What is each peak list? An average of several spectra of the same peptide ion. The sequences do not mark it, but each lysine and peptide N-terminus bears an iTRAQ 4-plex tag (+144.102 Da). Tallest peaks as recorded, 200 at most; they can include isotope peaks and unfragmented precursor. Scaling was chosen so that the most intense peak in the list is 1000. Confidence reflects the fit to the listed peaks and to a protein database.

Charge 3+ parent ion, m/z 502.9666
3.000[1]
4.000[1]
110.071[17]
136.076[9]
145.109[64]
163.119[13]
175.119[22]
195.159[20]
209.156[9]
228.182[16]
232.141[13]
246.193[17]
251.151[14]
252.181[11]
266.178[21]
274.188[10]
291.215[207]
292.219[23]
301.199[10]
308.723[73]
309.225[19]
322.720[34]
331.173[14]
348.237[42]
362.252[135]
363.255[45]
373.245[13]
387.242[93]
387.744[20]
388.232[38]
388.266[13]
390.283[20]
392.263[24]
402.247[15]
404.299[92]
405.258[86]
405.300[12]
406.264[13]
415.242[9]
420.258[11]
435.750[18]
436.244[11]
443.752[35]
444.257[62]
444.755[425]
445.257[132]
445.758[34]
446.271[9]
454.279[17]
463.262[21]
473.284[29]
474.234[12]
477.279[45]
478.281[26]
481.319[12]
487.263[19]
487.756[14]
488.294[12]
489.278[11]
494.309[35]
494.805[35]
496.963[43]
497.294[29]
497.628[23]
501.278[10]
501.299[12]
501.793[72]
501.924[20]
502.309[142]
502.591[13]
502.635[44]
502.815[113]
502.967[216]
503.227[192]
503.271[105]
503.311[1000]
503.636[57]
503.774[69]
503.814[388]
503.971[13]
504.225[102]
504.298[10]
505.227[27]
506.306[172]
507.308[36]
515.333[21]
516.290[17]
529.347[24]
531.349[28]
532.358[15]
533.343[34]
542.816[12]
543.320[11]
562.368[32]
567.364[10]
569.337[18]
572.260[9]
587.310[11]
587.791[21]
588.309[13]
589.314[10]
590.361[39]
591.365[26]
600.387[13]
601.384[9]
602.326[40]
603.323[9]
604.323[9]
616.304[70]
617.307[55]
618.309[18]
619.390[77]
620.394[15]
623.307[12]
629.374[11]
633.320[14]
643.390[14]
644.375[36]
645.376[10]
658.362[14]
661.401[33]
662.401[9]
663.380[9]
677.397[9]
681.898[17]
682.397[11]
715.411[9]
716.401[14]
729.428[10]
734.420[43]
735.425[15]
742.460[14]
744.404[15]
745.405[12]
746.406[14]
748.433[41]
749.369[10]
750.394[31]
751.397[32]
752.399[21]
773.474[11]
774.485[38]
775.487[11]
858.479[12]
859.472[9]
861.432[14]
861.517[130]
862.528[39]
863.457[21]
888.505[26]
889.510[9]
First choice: KNIEDITNK
Est. probability: 99%
Modified residues: only the fixed ones
Calculated monoisotopic mass: 1505.8779 Da
Order not shown by the fragments: none
Assignments: y1 at 291.215, y2 at 405.258, y3 at 506.306, y4 at 619.390, y5 at 734.420, y6 at 863.457, b1^2+ at 209.156, b2 at 531.349, b2^2+ at 266.178, b3^2+ at 322.720, b4 at 773.474, b4^2+ at 387.242, b5 at 888.505, b5^2+ at 444.755, b6^2+ at 501.299, y1-NH3 at 274.188, y2-NH3 at 388.232, y3-H2O at 488.294, y3-NH3 at 489.278, y4-H2O at 601.384, y5-H2O at 716.401, b5-H2O^2+ at 435.750, b5-NH3^2+ at 436.244, b7-H2O^2+ at 542.816, prec-H2O^3+ at 496.963, prec^3+ at 502.967, cleaved tag at 145.109, y1 isotope at 292.219, b4^2+ isotope at 387.744, y2 isotope at 406.264, b5^2+ isotope at 445.257, b5^2+ 2nd isotope at 445.758, prec-H2O^3+ isotope at 497.294, prec-H2O^3+ 2nd isotope at 497.628, y3 isotope at 507.308, b2 isotope at 532.358, b7-H2O^2+ isotope at 543.320, y4 isotope at 620.394, y5 isotope at 735.425, b5 isotope at 889.510

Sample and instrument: The biological source of the sample is Plasmodium falciparum. Fragment ions were generated by HCD.